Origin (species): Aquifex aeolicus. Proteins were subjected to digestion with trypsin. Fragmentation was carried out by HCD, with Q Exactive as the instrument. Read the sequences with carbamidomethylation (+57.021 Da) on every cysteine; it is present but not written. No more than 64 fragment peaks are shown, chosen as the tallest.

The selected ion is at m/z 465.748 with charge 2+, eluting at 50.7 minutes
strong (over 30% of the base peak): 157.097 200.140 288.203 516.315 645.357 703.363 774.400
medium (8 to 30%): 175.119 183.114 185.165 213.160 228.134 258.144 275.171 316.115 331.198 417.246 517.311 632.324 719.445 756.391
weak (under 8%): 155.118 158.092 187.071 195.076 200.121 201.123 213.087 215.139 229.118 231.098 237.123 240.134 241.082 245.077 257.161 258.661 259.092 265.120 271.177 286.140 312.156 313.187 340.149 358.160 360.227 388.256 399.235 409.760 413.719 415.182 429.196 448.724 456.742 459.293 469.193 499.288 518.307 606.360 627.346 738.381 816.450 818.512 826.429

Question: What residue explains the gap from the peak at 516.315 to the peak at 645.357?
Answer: The spacing comes out at 129.042. That corresponds to glutamate (E), residue mass 129.043.

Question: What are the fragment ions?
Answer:
- y6, 774.400
- y5, 645.357
- y4, 516.315
- y2, 288.203
- b2, 157.097
- y3, 417.246
- y1, 175.119
- a3, 258.144
- internal EE, 259.092
- internal EE-H2O, 241.082
- internal VE, 229.118
- b3, 286.140
- internal VEE-H2O, 340.149
- y5-H2O, 627.346
- y3-H2O, 399.235
- prec-H2O++, 456.742
- y4++, 258.661
- y4-NH3, 499.288
- internal VEE, 358.160
- internal VE-CO, 201.123
- internal EE-CO, 231.098
- y1-NH3, 158.092
- y2-NH3, 271.177
- b4, 415.182

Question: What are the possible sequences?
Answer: GVEEVEIR
Estimated confidence: 99%
Competing matches: none in contention

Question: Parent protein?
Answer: ATP-dependent Clp protease (clpC, O67325), residues 780 to 787.